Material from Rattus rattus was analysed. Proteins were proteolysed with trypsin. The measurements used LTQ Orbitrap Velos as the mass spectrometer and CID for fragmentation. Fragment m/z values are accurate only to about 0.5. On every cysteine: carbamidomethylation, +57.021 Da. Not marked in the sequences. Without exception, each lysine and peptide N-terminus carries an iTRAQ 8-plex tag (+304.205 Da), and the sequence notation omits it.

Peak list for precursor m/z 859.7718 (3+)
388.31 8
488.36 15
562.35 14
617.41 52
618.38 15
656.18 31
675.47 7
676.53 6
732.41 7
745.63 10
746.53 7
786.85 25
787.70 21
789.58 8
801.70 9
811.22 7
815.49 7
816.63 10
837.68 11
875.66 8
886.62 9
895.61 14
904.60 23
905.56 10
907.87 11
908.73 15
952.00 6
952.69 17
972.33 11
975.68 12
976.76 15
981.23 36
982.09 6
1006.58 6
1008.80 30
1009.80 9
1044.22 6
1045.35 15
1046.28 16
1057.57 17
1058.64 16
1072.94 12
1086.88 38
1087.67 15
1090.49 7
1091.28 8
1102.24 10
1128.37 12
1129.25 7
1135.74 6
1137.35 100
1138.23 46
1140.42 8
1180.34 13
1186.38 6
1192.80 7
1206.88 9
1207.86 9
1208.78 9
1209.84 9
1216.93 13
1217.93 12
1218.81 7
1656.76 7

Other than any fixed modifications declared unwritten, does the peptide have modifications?
No, none to report.

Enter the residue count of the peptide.
It contains 20 residues.

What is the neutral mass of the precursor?
From (m/z − 1.00728) × 3 we get 2576.294 Da.

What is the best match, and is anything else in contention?
TGVLNDAYESATRYDELVTR
ID confidence: near certain, 99%
Alternatives: none found

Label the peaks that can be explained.
y4 (488.36), b3 (562.35), y5 (617.41), y5+i (618.38), y11^2 (656.18), b4 (675.47), y6 (732.41), b5 (789.58), y14^2 (837.68), b6-H2O or y15-NH3^2 (886.62), b6 (904.60), b6+i (905.56), y16^2 (952.00), b7 (975.68), b15^2 (981.23), y17^2 (1008.80), b16^2 (1045.35), y19^2 (1086.88), b17^2 (1102.24), y9-NH3 (1135.74), y14-NH3 (1656.76)